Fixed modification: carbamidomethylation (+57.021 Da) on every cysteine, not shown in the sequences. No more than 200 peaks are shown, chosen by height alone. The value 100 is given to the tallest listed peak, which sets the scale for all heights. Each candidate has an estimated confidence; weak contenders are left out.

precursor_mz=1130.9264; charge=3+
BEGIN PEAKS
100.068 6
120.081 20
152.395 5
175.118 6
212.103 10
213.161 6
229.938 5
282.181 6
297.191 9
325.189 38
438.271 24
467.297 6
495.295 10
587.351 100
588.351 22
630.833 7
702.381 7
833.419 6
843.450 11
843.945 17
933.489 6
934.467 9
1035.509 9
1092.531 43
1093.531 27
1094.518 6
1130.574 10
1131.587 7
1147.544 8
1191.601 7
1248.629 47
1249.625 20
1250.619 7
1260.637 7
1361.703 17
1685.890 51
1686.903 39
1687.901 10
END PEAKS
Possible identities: {"IVSLYAEQNELQFAVPGGLIGVGTTMDPTLTR": "very likely, 90%"}
Modified residues: none; Error: +1.0 ppm; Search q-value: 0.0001; Stretches of unproven order: I1-V2, S3-E10, Q12-V15, P16-L19, P28-T31
Annotated peaks: 175.12 y1 +R | 587.35 y5 | 702.38 y6 +D | 833.42 y7 +M | 934.47 y8 +T | 1035.51 y9 +T | 1092.53 y10 +G | 1191.60 y11 +V | 1248.63 y12 +G | 1361.70 y13 +I | 1685.89 y17 | 843.45 y17++ | 213.16 b2 +IV | 1147.54 b10 | 1260.64 b11 +L | 282.18 b3-H2O | 212.10 int(PGG) | 325.19 int(AVPG) | 438.27 int(PGGLI) | 495.30 int(PGGLIG) | 120.08 imm F | 588.35 y5 13C | 843.95 y17++ 13C | 1093.53 y10 13C | 1249.63 y12 13C | 1250.62 y12 13C2 | 1686.90 y17 13C | 1687.90 y17 13C2

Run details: Digestion: trypsin. The mass spectrometer was Q Exactive.